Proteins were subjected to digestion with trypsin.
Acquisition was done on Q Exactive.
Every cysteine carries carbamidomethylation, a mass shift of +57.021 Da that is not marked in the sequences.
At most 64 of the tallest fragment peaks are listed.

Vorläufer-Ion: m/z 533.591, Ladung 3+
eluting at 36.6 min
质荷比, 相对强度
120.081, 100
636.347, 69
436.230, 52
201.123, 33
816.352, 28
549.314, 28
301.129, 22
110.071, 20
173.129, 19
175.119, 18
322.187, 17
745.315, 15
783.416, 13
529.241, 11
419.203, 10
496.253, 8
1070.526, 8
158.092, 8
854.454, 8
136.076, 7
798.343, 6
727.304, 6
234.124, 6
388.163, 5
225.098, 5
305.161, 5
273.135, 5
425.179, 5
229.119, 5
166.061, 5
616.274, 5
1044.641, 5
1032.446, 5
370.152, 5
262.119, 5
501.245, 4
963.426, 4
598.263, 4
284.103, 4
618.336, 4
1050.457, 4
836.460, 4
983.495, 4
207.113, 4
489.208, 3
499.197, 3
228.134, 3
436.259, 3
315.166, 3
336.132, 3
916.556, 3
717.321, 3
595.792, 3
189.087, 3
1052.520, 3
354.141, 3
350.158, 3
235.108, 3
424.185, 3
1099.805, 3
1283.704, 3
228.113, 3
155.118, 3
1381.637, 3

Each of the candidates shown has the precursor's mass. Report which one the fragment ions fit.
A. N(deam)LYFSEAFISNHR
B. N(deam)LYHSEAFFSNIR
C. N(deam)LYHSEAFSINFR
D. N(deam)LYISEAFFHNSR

C fits best.

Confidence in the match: 98%
Peak annotations: 110.07 is H immonium | 120.08 is F immonium | 136.08 is Y immonium | 158.09 is y1-17 | 175.12 is y1 | 201.12 is a2 | 207.11 is int FS-28 | 225.10 is int HS | 228.13 is int IN | 229.12 is b2 | 234.12 is int NF-28 | 235.11 is int FS | 262.12 is int NF | 273.14 is int YH-28 | 301.13 is int YH | 305.16 is y2-17 | 315.17 is int SIN | 322.19 is y2 | 336.13 is int HSE-18 | 354.14 is int HSE | 370.15 is int YHS-18 | 388.16 is int YHS | 419.20 is y3-17 | 425.18 is int HSEA | 436.23 is y3 | 501.25 is a4 | 529.24 is b4 | 549.31 is y4 | 598.26 is b5-18 | 616.27 is b5 | 618.34 is y5-18 | 636.35 is y5 | 717.32 is a6 | 727.30 is b6-18 | 745.32 is b6 | 783.42 is y6 | 798.34 is b7-18 | 816.35 is b7 | 854.45 is y7 | 963.43 is b8 | 983.50 is y8 | 1032.45 is b9-18 | 1050.46 is b9 | 1052.52 is y9-18 | 1070.53 is y9